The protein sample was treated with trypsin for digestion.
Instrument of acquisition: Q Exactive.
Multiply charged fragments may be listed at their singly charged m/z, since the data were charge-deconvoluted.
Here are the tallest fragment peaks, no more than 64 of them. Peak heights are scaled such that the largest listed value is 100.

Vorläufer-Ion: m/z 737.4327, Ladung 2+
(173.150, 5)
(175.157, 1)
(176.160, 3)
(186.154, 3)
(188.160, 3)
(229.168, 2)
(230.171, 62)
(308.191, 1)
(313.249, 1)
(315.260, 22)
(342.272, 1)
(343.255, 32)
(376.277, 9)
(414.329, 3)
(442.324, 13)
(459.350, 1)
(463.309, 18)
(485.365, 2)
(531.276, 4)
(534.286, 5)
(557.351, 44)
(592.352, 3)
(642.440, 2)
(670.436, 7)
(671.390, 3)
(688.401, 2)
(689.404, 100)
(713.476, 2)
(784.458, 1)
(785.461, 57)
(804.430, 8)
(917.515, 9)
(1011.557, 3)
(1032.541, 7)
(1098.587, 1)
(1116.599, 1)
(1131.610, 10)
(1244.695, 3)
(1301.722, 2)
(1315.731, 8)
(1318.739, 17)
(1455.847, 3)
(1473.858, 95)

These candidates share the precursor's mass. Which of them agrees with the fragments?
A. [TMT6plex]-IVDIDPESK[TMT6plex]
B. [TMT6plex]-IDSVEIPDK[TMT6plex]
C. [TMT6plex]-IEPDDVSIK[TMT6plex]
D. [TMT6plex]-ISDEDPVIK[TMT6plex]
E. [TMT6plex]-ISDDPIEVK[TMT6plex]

A, which is [TMT6plex]-IVDIDPESK[TMT6plex].

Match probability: 99%
Peak annotations:
| m/z | ion |
|---|---|
| 689.404 | y4+ |
| 1473.858 | parent+ |
| 230.171 | cleaved tag |
| 785.461 | b5+ |
| 557.351 | b3+ |
| 343.255 | b1+ |
| 315.260 | a1+ |
| 463.309 | y2+ |
| 442.324 | b2+ |
| 1131.610 | y8+ |
| 376.277 | y1+ |
| 917.515 | y6+ |
| 804.430 | y5+ |
| 670.436 | b4+ |
| 1032.541 | y7+ |
| 1011.557 | b7+ |
| 414.329 | a2+ |
| 671.390 | y4-H2O+ |
| 592.352 | y3+ |
| 642.440 | a4+ |
| 1098.587 | b8+ |